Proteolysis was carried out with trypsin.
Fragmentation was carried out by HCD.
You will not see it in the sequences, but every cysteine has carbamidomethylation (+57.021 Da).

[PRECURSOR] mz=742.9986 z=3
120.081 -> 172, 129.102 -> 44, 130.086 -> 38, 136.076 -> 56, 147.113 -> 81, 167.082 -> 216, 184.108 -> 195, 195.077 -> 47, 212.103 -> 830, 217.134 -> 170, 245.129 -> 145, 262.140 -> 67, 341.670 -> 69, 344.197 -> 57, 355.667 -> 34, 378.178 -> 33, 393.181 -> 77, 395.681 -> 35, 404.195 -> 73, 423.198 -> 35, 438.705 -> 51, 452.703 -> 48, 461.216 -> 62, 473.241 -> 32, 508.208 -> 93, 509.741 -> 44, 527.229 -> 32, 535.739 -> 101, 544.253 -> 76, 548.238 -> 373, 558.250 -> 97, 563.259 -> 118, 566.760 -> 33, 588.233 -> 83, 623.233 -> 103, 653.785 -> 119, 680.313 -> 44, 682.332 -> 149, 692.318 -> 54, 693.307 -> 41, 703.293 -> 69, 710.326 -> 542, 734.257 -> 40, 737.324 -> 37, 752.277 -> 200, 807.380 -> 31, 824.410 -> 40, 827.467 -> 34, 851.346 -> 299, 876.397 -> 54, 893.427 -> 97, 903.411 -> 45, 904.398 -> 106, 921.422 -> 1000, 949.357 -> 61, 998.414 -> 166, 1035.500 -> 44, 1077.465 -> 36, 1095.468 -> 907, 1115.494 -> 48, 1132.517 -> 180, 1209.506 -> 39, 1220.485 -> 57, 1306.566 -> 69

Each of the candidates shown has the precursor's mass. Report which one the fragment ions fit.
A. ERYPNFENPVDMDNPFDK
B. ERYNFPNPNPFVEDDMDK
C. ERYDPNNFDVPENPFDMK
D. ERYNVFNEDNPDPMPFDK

B.

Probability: 99%
Peak labels: b7 at 921.422, y9 at 1095.468, int(PN) at 212.103, b5 at 710.326, y9^2 at 548.238, y7 at 851.346, y6 at 752.277, int(PN-CO) at 184.108, b9 at 1132.517, F immonium at 120.081, int(FP-CO) at 217.134, y8 at 998.414, a5 at 682.332, int(FP) at 245.129, y11^2 at 653.785, b4 at 563.259, b7-NH3 at 904.398, y5 at 623.233, b9-NH3^2 at 558.250, a7 at 893.427, y4 at 508.208, y1 at 147.113, y3 at 393.181, b6^2 at 404.195, int(PFVEDD) at 703.293, y11 at 1306.566, y2 at 262.140, b7^2 at 461.216, int(PFV) at 344.197, Y immonium at 136.076, b5-H2O at 692.318, b9-NH3 at 1115.494, b7-NH3^2 at 452.703, b7-H2O at 903.411, y1-H2O at 129.102, b8^2 at 509.741, b11-NH3^2 at 680.313, b5-NH3 at 693.307, y10 at 1209.506, y1-NH3 at 130.086, precursor-NH3^3 at 737.324, y9-H2O at 1077.465, int(PNPN) at 423.198, b6-NH3^2 at 395.681, b5^2 at 355.667, b9^2 at 566.760, int(PFVE) at 473.241, b6 at 807.380